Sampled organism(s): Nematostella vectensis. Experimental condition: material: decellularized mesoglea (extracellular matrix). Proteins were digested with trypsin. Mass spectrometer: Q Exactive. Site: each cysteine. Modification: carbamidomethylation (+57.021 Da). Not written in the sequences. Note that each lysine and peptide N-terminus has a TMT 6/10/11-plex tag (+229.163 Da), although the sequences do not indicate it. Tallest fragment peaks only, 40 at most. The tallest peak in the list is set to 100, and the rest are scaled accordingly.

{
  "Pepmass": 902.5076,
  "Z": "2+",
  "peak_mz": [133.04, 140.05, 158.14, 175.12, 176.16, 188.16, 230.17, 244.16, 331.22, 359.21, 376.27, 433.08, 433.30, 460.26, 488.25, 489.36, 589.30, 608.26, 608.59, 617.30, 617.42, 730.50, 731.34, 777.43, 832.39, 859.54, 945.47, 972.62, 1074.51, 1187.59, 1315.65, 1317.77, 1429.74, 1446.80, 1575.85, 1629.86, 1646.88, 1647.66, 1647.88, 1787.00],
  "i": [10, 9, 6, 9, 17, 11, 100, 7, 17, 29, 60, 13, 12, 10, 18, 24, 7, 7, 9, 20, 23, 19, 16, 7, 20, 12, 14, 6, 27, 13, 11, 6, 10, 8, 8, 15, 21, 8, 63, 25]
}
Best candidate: EEENTLELQLK
Chance of being right: 0.99
Close rivals: none
Mods: only the fixed ones | Chemical formula: C73[13C]8H136N16[15N]2O27 | Mass error: -1.4 ppm | Cleavages seen: 10 of 10 | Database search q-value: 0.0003 | From protein: Uncharacterized protein (NEMVEDRAFT_v1g212384, A7SHJ7) | Position in protein: 196-206 | Species: Nematostella vectensis | Precursor neutral mass: 1803.001 Da
Peaks accounted for: 230.17 tag ion; 331.22 a1; 359.21 b1; 376.27 y1; 460.26 a2; 488.25 b2; 489.36 y2; 589.30 a3; 617.30 b3; 617.42 y3; 730.50 y4; 731.34 b4; 832.39 b5; 859.54 y5; 945.47 b6; 972.62 y6; 1074.51 b7; 1187.59 b8; 1315.65 b9